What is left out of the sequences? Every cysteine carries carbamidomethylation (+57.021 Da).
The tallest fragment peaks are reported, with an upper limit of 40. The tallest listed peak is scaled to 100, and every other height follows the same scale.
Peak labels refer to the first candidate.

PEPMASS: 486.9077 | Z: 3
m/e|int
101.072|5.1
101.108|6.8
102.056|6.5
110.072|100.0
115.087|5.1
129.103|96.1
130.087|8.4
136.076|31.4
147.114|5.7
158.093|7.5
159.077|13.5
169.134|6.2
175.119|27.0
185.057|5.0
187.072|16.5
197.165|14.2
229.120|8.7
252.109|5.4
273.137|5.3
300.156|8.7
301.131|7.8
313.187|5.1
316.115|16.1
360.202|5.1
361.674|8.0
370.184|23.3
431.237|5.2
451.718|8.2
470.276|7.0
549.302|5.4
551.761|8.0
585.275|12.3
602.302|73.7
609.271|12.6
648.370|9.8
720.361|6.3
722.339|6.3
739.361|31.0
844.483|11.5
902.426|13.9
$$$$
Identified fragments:
y1	175.119
y3	360.202
y4	431.237
y6	602.302
y7	739.361
y7 2+	370.184
y8	902.426
y8 2+	451.718
y10 2+	551.761
y11 2+	609.271
b6	720.361
y1-NH3	158.093
y6-NH3	585.275
y7-NH3	722.339
y7-NH3 2+	361.674
a1	101.108
internal-DA-CO	159.077
internal-DA	187.072
internal-ID	229.120
internal-HN	252.109
internal-YH-CO	273.137
internal-IDA	300.156
internal-YH	301.131
internal-DAE	316.115
Imm-E	102.056
Imm-H	110.072
Imm-Y	136.076
Best match: KIDAEYHNGANAR - firm, 99%
Formula: C61H95N21O21
Monoisotopic mass: 1457.7011 Da
Precursor error: +0.1 ppm
Intensity explained: 72%
Bonds covered: 8 of 12
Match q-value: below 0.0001
From protein: Heat shock protein STI1 (NCU00714, Q7SET2)
Protein's organism: Neurospora crassa
Observed mass: 1457.701 Da
Order not fixed by the main ion series: K1-I2, A4-E5, N8-G9, N11-A12

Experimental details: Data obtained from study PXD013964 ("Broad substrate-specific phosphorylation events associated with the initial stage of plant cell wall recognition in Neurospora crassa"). Sampled organism(s): Neurospora crassa. Proteins were cut into peptides with trypsin. Instrument = Q Exactive.